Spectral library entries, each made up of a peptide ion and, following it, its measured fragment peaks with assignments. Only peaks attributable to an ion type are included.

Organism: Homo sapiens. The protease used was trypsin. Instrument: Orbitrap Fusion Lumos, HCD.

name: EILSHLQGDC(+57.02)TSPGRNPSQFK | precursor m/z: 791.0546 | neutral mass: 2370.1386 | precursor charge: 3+
#Peak m/z,abundance,Annotation
110.071,90,imm H
120.081,104,imm F
129.102,130,y1-H2O
130.086,97,y1-NH3
133.043,64,imm C(cam)
147.113,184,y1
215.139,529,a2
225.099,102,int. SH
225.124,61,b2-H2O
243.134,397,b2
251.150,66,int. HL
276.172,59,y2-H2O
294.182,311,y2
338.183,141,int. LSH
356.219,77,b3
425.241,69,b4-H2O
515.776,143,y9²⁺
552.316,100,a5
562.300,172,b5-H2O
580.311,139,b5
606.327,86,y5
672.651,388,y18³⁺
675.387,83,b6-H2O
689.833,323,y12²⁺
693.395,229,b6
710.346,305,y19³⁺
710.681,451,y19³⁺ iso1
748.042,67,y20³⁺
775.857,284,y14²⁺
776.358,345,y14²⁺ iso1
785.052,999,precursor-H2O³⁺
803.445,76,b7-H2O
821.454,120,b7
831.376,261,y15-NH3²⁺
839.886,543,y15²⁺
883.420,79,b16²⁺
896.428,745,y16²⁺
964.958,485,y17²⁺
993.502,134,b9
999.966,95,y18-NH3²⁺
1008.474,511,y18²⁺
1013.519,68,y9-NH3
1030.541,294,y9
1030.987,133,b19-NH3²⁺
1039.490,196,b19²⁺
1065.016,328,y19²⁺
1113.029,96,b20²⁺
1117.577,112,y10
1378.664,60,y12
1550.704,73,y14
Conf.: confident

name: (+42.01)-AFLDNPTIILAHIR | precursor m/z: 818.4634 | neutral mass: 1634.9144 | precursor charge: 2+
#Peak m/z,abundance,Annotation
120.080,388,imm F
175.118,82,y1
229.118,53,int. LD
233.165,35,int. FL-CO
261.123,598,b2
261.158,42,int. FL
288.202,72,y2
343.160,88,int. LDN
346.212,69,a3
374.207,214,b3
376.186,258,int. FLD
425.261,108,y3
489.234,111,b4
490.230,77,int. FLDN
496.298,158,y4
517.328,144,y9²⁺
574.349,46,y10²⁺
603.273,41,b5
609.383,222,y5
679.888,40,y12-NH3²⁺
722.466,426,y6
809.952,95,precursor-NH3²⁺
835.550,181,y7
896.456,37,b8-H2O
936.597,182,y8
1033.650,999,y9
1147.692,267,y10
1245.692,94,y11-NH3
1262.718,455,y11
1375.810,88,y12
Conf.: confident

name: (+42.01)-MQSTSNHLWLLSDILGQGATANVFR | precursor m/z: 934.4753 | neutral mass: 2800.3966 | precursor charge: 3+
#Peak m/z,abundance,Annotation
110.071,44,imm H
120.080,103,imm F
159.091,77,imm W
174.058,44,b1
175.118,64,y1
199.180,51,int. LL-CO
227.175,46,int. LL
298.139,55,int. LSD-H2O
299.171,42,int. LGQ
302.117,52,b2
316.150,113,int. LSD
322.187,72,y2
429.234,112,int. LLSD
535.298,142,y4
564.250,83,b9²⁺
606.334,95,y5
620.793,117,b10²⁺
677.333,74,b11²⁺
707.383,214,y6
778.420,151,y7
818.418,49,y8-NH3
835.441,532,y8
941.414,218,b8
946.469,43,y9-NH3
963.500,195,y9
1003.499,81,y10-NH3
1012.503,43,b18²⁺
1020.521,999,y10
1116.583,44,y11-NH3
1127.493,355,b9
1133.604,318,y11
1240.578,407,b10
1353.663,189,b11
1448.759,51,y14
1537.720,42,b13-H2O
1555.720,304,b13
1668.807,74,b14
1669.808,90,b14 iso1
Conf.: confident